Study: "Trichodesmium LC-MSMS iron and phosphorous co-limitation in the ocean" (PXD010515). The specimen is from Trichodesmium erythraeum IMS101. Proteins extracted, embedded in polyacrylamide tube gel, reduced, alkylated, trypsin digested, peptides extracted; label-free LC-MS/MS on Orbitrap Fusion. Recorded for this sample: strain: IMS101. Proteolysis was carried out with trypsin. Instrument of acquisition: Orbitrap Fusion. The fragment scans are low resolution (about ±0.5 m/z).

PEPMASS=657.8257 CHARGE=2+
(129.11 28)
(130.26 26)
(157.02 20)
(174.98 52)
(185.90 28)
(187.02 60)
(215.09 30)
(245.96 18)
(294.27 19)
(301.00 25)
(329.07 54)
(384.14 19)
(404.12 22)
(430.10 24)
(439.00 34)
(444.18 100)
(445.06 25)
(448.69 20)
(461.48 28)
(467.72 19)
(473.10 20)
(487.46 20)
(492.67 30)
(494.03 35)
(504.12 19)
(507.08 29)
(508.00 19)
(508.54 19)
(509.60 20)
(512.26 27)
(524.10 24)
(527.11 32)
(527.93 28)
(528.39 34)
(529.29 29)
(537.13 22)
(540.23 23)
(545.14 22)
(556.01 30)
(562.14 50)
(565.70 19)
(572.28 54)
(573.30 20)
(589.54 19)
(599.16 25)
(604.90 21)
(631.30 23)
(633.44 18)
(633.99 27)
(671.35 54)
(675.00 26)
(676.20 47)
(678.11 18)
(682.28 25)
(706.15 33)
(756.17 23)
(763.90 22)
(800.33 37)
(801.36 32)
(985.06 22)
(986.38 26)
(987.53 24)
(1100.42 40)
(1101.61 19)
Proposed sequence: DVNWEVKPGDR (very high)
Mass error: +0.3 ppm; Bond coverage: 7 of 10; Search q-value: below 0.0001; From protein: ABC transporter related (Tery_3394, Q10Z29); Neutral mass: 1313.637 Da
Marked peaks:
- 174.98: y1
- 444.18: y4
- 572.28: y5
- 671.35: y6
- 800.33: y7
- 986.38: y8
- 494.03: y8++
- 1100.42: y9
- 215.09: b2
- 329.07: b3
- 157.02: y1-H2O
- 187.02: a2
- 301.00: a3
- 445.06: y4 iso1
- 573.30: y5 iso1
- 1101.61: y9 iso1